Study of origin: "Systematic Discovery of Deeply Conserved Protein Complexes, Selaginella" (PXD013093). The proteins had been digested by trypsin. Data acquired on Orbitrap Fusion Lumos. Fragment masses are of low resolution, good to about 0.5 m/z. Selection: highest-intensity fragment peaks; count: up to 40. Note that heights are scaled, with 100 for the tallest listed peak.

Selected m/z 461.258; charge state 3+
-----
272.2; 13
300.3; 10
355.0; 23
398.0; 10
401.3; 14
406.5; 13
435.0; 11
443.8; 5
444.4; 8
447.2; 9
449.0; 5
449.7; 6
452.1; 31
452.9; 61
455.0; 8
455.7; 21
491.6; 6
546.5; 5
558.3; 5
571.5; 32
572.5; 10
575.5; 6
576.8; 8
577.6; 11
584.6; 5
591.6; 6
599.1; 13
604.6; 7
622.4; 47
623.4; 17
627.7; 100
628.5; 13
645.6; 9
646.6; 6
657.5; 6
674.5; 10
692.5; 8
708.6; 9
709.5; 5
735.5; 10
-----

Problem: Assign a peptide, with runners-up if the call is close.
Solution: {"KGFELVHGLPER": "near certain, 99%"}

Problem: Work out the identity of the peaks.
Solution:
355.0 y6^2
401.3 y3
406.5 b7^2
435.0 b8^2
444.4 b4-H2O
452.1 y8-H2O^2
455.7 parent-H2O^3
491.6 b9^2
558.3 b5-NH3
571.5 y5
572.5 y5 isotope
575.5 b5
599.1 y10^2
604.6 b11^2
627.7 y11^2
657.5 b6-NH3
674.5 b6
708.6 y6
709.5 y6 isotope

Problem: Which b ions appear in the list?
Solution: b5, b6, b7, b8, b9 and b11.

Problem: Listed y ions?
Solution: y3, y5, y6, y10 and y11.

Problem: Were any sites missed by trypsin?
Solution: The chain stayed uncut after K1, which makes 1.

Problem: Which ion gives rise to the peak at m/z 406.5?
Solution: Ion b7^2 is the peak at m/z 406.5: the first 7 residues (KGFELVH), charge 2+.